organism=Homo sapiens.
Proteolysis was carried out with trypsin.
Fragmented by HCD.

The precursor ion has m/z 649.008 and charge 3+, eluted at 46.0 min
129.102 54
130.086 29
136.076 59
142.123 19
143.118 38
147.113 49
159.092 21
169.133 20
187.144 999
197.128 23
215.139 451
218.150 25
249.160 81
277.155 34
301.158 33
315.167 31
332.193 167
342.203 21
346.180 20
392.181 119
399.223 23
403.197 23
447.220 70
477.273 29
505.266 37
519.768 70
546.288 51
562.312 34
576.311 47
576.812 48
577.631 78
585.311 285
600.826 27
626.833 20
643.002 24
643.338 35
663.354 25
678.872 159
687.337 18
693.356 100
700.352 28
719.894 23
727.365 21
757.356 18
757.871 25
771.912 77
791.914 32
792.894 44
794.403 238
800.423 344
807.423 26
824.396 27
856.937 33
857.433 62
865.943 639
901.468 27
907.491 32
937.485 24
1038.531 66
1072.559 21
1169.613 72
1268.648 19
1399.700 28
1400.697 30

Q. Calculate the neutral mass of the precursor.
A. Multiplying (m/z − 1.00728) by 3 gives a neutral mass of 1944.002 Da.

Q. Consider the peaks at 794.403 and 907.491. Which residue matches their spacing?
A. Taking the difference yields 113.088, in agreement with leucine or isoleucine (L/I), residue mass 113.084.

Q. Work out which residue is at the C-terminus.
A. It is lysine (K).

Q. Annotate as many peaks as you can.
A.
147.11  y1 +K
218.15  y2 +A
332.19  y3 +N
447.22  y4 +D
546.29  y5 +V
693.36  y6 +F
794.40  y7 +T
907.49  y8 +I
600.83  y10^2 +RH
678.87  y12^2 +GV
771.91  y13^2 +W
800.42  y14^2 +G
865.94  y15^2 +M
577.63  y15^3
215.14  b2 +TL
346.18  b3 +M
403.20  b4 +G
901.47  b8
1038.53  b9 +H
519.77  b9^2
576.31  b10^2 +I
626.83  b11^2 +T
807.42  b14^2 +FVD
129.10  y1-H2O
130.09  y1-NH3
315.17  y3-NH3
791.91  y14-NH3^2
856.94  y15-H2O^2
857.43  y15-NH3^2
197.13  b2-H2O
727.37  b7-H2O
187.14  a2
643.00  precursor-H2O^3
643.34  precursor-NH3^3
159.09  imm. W
576.81  b10^2 iso1

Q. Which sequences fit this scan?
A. {"TLMGWGVRHITFVDNAK": "99%"}